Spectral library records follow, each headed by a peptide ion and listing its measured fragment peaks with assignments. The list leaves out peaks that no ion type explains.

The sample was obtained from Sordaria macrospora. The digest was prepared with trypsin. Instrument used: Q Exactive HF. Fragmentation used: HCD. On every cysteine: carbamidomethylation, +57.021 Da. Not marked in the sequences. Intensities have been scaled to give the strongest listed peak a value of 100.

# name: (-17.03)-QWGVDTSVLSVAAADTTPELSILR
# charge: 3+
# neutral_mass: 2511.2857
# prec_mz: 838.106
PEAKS
[827.501,100] = y7; [426.214,46] = a4;
[1144.619,34] = y10; [1215.654,29] = y11;
[1029.597,28] = y9; [355.139,26] = b3;
[454.207,25] = b4; [670.288,25] = b6;
[1357.729,24] = y13; [1286.698,21] = y12;
[298.118,20] = b2; [928.551,19] = y8;
[601.408,18] = y5; [272.125,15] = internal-GVD;
[217.082,13] = internal-DT; [488.319,10] = y4;
[569.240,8] = b5; [1543.845,8] = y15;
[1126.605,6] = y10-H2O; [258.110,6] = internal-AAD;
[652.269,5] = b6-H2O; [187.108,5] = internal-SV;
[739.310,5] = b7-H2O; [282.182,5] = internal-SVL-H2O;
[227.103,5] = internal-PE; [175.119,4] = y1;
[401.289,4] = y3; [199.108,4] = internal-TP;
[300.190,3] = internal-SVL; [1011.589,3] = y9-H2O;
[1127.590,3] = y10-NH3; [730.448,3] = y6;
[809.473,3] = y7-H2O
P(correct): 99%

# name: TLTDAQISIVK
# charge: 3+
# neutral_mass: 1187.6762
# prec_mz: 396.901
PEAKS
[86.097,100] = imm. L/I; [187.145,94] = a2;
[84.045,68] = imm. Q-NH3; [246.182,54] = y2;
[446.297,48] = y4; [147.113,43] = y1;
[215.140,40] = b2; [201.124,39] = internal-IS;
[173.129,39] = internal-IS-CO; [129.103,34] = y1-H2O;
[217.082,24] = internal-TD; [130.087,23] = y1-NH3;
[84.082,21] = imm. K-NH3; [101.072,21] = imm. Q;
[559.380,20] = y5; [431.216,15] = b4;
[197.129,15] = b2-H2O; [484.240,15] = b5-H2O;
[288.120,13] = internal-TDA; [296.197,11] = internal-ISI-H2O;
[502.251,11] = b5; [670.415,9] = y6-NH3;
[413.203,9] = b4-H2O; [359.266,9] = y3;
[314.208,8] = internal-ISI; [189.088,5] = internal-TD-CO;
[200.104,4] = internal-AQ; [228.170,4] = y2-H2O;
[185.165,4] = internal-IV-CO; [213.160,3] = internal-IV;
[270.111,3] = internal-TDA-H2O; [316.187,3] = b3;
[401.206,3] = internal-LTDA
P(correct): 99%

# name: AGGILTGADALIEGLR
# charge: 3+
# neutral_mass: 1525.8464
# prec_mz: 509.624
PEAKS
[587.349,100] = y5; [474.267,70] = y4;
[345.225,53] = y3; [271.177,37] = y2-NH3;
[700.435,33] = y6; [175.119,33] = y1;
[771.462,13] = y7; [299.171,13] = b4;
[159.076,11] = internal-TG; [886.496,10] = y8;
[244.093,9] = internal-GAD
P(correct): 99%

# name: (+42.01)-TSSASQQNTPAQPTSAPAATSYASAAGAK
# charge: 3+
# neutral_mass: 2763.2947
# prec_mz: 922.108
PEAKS
[1165.589,100] = y13; [371.157,39] = b4-H2O;
[297.156,36] = internal-PAQ; [1521.760,29] = y17;
[300.120,29] = b3-H2O; [389.168,20] = b4;
[947.410,20] = b9; [926.454,17] = y10;
[476.201,13] = b5; [825.404,13] = y9;
[268.130,13] = internal-PTS-H2O; [344.156,11] = internal-SQQ;
[240.134,11] = internal-APA; [504.277,10] = y6;
[997.490,10] = y11; [1236.610,9] = y14;
[1323.640,5] = y15; [929.396,5] = b9-H2O;
[1068.522,5] = y12; [318.130,5] = b3;
[213.087,5] = b2-H2O; [575.311,5] = y7;
[286.138,4] = internal-PTS; [738.379,4] = y8;
[458.190,4] = b5-H2O; [216.097,4] = internal-SQ;
[346.206,4] = y4; [357.176,3] = internal-PTSA;
[199.109,3] = internal-TP; [1147.563,3] = y13-H2O;
[1097.472,3] = b11-H2O; [1225.539,3] = b12-H2O;
[398.203,3] = internal-TPAQ
P(correct): 99%

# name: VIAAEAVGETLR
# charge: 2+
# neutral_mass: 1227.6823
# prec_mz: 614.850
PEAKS
[185.165,100] = a2; [1016.538,88] = y10;
[213.160,63] = b2; [86.097,63] = imm. L/I;
[745.419,42] = y7; [575.314,37] = y5;
[945.502,31] = y9; [874.466,29] = y8;
[284.198,29] = b3; [674.385,27] = y6;
[272.125,18] = internal-AAE; [175.119,11] = y1;
[143.082,10] = internal-AA; [201.088,9] = internal-AE;
[343.162,9] = internal-AAEA; [389.250,8] = y3;
[115.087,4] = internal-AA-CO; [355.236,4] = b4;
[371.191,4] = internal-AEAV; [856.445,3] = y8-H2O;
[185.129,3] = internal-IA; [256.167,3] = internal-IAA;
[288.204,3] = y2; [271.178,2] = y2-NH3;
[555.313,2] = b6
P(correct): 99%

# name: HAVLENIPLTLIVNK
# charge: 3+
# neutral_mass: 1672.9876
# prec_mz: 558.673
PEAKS
[664.343,100] = b6; [897.574,53] = y8;
[183.149,52] = internal-IP-CO; [209.104,50] = b2;
[687.436,47] = y6; [425.277,39] = internal-IPLT;
[550.297,37] = b5; [360.223,36] = y3;
[215.139,34] = internal-LT; [129.103,32] = y1-H2O;
[308.171,20] = b3; [421.256,18] = b4;
[777.423,18] = b7; [261.156,18] = y2;
[211.144,17] = internal-IP; [538.358,15] = internal-PLTLI;
[473.307,14] = y4; [312.191,13] = internal-PLT;
[294.182,13] = internal-PLT-H2O; [328.223,13] = internal-LTL;
[290.163,10] = b3-H2O; [310.210,10] = internal-LTL-H2O;
[646.329,8] = b6-H2O
P(correct): 99%